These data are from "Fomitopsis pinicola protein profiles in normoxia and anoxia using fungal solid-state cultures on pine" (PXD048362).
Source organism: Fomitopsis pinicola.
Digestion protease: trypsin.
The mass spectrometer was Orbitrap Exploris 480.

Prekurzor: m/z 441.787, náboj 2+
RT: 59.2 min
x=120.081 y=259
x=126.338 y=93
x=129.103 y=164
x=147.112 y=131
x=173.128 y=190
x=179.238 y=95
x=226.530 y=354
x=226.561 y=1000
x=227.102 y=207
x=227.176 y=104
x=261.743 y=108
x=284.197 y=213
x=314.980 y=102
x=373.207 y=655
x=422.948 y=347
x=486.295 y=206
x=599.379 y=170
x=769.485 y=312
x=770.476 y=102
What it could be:
  LGLLLPEK (confident, 99%)
Mods: none
Molecular formula: C42H75N9O11
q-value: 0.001
Precursor neutral mass: 881.559 Da
Marked peaks:
129.103  y1-H2O
147.112  y1
284.197  b3
373.207  y3
486.295  y4
599.379  y5
769.485  y7